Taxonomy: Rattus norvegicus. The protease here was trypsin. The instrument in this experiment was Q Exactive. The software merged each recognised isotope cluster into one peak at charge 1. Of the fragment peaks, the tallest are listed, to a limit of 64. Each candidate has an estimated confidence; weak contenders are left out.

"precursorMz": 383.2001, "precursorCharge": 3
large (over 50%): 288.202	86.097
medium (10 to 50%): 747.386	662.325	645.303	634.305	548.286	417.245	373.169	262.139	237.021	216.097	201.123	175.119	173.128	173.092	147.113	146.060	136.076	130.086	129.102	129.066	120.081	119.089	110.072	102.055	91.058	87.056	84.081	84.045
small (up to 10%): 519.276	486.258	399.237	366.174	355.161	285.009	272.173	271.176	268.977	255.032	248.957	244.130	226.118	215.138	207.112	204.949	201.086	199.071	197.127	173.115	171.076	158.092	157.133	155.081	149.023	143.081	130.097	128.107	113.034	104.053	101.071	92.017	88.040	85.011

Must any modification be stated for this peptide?
No reportable modification.

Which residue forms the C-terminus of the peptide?
K, that is, lysine.

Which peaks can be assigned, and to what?
147.11 (y1 +K), 262.14 (y2 +D), 519.28 (y4 +KE), 634.31 (y5 +D), 747.39 (y6 +L), 201.09 (b2 +AE), 129.10 (y1-H2O), 130.09 (y1-NH3), 244.13 (y2-H2O), 373.17 (y3-H2O), 173.09 (a2), 486.26 (int. LDKE), 84.05 (imm. E-H2O), 84.08 (imm. K-NH3), 86.10 (imm. L/I), 88.04 (imm. D), 102.06 (imm. E)

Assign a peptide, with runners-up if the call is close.
  AESILDKEDK	confident

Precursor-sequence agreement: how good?
The m/z calculates to 383.1996, so the error is +1.4 ppm.

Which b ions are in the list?
b2.